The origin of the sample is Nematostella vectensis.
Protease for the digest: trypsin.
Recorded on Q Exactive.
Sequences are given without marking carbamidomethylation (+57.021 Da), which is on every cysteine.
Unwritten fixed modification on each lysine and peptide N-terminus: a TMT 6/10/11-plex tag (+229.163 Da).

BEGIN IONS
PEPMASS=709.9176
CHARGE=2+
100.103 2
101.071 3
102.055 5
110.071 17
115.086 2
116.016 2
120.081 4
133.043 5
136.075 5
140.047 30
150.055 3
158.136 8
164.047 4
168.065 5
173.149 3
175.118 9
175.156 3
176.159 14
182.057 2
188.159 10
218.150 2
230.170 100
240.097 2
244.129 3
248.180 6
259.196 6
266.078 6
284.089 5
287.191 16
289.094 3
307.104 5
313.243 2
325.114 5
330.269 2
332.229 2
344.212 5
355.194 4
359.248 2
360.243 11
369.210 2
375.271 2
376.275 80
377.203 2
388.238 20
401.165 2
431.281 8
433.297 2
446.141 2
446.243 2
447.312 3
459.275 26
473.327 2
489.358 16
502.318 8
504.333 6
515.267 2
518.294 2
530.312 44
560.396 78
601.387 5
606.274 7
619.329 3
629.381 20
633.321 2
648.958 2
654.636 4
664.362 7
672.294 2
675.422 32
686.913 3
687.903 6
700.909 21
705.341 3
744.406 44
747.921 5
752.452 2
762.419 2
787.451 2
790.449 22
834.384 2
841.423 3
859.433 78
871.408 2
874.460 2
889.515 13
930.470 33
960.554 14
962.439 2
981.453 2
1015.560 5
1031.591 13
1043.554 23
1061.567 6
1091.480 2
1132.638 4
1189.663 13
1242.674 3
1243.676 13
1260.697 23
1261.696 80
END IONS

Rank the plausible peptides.
GTAAVDDAIK
Assignment confidence: 0.99
Runners-up: -

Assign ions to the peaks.
intact tag: 230.170
TAA internal: 244.129
a1: 259.196
b1: 287.191
y1-NH3: 359.248
a2: 360.243
y1: 376.275
b2: 388.238
AVDD internal: 401.165
a3: 431.281
b3: 459.275
y2: 489.358
a4: 502.318
b4: 530.312
y3: 560.396
a5: 601.387
b5: 629.381
y4: 675.422
prec-H2O++: 700.909
b6: 744.406
y5: 790.449
b7-H2O: 841.423
b7: 859.433
y6: 889.515
b8: 930.470
y7: 960.554
a9: 1015.560
y8: 1031.591
b9: 1043.554
y9: 1132.638

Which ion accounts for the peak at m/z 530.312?
mz=530.312; ion=b4; description=the first 4 residues (GTAA), charge 1+

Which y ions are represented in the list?
y1, y2, y3, y4, y5, y6, y7, y8 and y9.